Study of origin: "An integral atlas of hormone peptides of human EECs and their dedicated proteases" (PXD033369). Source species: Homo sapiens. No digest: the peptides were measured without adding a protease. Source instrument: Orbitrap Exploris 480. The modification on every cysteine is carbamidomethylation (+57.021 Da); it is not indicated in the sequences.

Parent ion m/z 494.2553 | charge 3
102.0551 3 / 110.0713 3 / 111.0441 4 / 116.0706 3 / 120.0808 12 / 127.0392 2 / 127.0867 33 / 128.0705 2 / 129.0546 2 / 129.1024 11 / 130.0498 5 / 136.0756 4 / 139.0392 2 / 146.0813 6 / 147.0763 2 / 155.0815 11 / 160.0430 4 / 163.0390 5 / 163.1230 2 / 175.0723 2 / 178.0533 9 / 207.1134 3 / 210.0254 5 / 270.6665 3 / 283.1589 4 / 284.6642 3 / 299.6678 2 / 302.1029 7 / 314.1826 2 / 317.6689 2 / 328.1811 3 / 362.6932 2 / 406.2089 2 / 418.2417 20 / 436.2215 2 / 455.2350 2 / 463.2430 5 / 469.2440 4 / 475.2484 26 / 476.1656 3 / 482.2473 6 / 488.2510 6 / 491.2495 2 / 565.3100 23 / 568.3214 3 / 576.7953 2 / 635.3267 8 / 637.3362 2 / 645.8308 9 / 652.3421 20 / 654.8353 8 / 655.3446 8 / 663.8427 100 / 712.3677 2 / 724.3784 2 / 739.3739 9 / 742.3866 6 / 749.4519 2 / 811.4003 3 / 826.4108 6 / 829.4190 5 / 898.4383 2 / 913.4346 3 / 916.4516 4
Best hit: GPGSRISSSSFSRVG, 99%
Elemental formula: C61H101N21O22
Precursor error: +0.7 ppm
Taxon: Homo sapiens
Neutral mass: 1479.744 Da
Fragment ions: 120.08 = imm(F) | 127.09 = a2 | 147.08 = int SS-CO | 155.08 = b2 | 175.07 = int SS | 283.16 = y5^2+ | 284.66 = b6^2+ | 314.18 = y3-NH3 | 317.67 = y6-H2O^2+ | 328.18 = b7^2+ | 362.69 = b8-H2O^2+ | 406.21 = b9-H2O^2+ | 418.24 = y4 | 455.24 = b5 | 475.25 = y14^3+ | 488.25 = p-H2O^3+ | 565.31 = y5 | 568.32 = b6 | 635.33 = y12^2+ | 637.34 = b7-H2O | 652.34 = y6 | 654.84 = y13-H2O^2+ | 663.84 = y13^2+ | 712.37 = y14^2+ | 724.38 = b8-H2O | 739.37 = y7 | 742.39 = b8 | 811.40 = b9-H2O | 826.41 = y8 | 829.42 = b9 | 898.44 = b10-H2O | 913.43 = y9 | 916.45 = b10